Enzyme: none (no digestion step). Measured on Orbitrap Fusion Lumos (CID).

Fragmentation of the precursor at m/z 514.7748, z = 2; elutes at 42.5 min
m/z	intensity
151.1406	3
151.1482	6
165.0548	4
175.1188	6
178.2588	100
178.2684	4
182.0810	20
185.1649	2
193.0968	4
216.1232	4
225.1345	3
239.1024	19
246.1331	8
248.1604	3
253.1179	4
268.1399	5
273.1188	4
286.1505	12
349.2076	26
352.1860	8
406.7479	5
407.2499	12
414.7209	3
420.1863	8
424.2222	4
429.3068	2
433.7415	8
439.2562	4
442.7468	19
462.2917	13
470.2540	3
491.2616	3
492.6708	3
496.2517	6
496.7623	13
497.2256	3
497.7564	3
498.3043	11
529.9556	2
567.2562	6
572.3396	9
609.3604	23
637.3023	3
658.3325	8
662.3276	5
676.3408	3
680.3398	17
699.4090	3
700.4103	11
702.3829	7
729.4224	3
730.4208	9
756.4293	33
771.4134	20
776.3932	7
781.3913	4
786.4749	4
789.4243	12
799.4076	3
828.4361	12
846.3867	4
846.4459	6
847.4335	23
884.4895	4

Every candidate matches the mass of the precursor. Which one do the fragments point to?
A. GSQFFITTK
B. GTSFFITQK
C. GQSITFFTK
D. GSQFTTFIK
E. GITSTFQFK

A: GSQFFITTK. Matched b and y ions by option: 12 for A, 0 for B, 4 for C, 6 for D and 0 for E.

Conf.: firm, 99%
Ions assigned: 248.1604 y2; 349.2076 y3; 462.2917 y4; 609.3604 y5; 756.4293 y6; 884.4895 y7; 442.7468 y7^2+; 273.1188 b3; 420.1863 b4; 567.2562 b5; 680.3398 b6; 781.3913 b7; 433.7415 y7-H2O^2+; 662.3276 b6-H2O